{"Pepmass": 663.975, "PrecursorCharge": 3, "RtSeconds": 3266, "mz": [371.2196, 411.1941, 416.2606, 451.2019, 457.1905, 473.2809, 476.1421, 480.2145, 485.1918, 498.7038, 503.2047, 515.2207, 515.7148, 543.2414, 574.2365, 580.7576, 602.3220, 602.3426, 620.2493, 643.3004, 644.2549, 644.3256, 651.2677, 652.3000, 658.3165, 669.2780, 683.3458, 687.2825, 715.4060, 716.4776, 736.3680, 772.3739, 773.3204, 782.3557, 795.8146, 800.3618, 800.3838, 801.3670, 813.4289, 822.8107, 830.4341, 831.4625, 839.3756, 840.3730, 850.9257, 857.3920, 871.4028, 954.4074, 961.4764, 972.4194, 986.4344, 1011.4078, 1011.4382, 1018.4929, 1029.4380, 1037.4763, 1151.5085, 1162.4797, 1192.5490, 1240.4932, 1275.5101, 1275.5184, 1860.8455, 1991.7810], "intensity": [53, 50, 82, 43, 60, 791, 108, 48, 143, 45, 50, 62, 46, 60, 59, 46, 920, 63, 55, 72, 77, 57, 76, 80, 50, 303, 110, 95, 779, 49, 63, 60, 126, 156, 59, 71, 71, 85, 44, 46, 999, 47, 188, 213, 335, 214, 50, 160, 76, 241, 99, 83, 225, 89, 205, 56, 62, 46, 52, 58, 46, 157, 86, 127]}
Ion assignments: 416.2606 is y3, 473.2809 is y4, 485.1918 is b4-H2O, 503.2047 is b4, 515.2207 is b10^2+, 602.3220 is y5, 669.2780 is b6-H2O, 687.2825 is b6, 715.4060 is y6, 772.3739 is a7, 782.3557 is b7-H2O, 800.3618 is b7, 830.4341 is y7, 839.3756 is b8-H2O, 840.3730 is b8-NH3, 850.9257 is y16^2+, 857.3920 is b8, 954.4074 is b9-H2O, 961.4764 is y8, 972.4194 is b9, 1011.4382 is b10-H2O, 1018.4929 is y9, 1029.4380 is b10, 1275.5101 is b12, 1860.8455 is y17
Hits:
* EC[Carbamidomethyl]GRPSLGDGMDLEGLQR - firm
Calculated monoisotopic mass: 1988.9044 Da
Share of listed intensity explained: 71%
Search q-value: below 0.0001
Measured neutral mass: 1988.903 Da
Order not fixed by the main ion series: G3-R4, P5-S6, L16-R18

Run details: Cleavage enzyme: trypsin. Spectra were acquired on timsTOF Pro.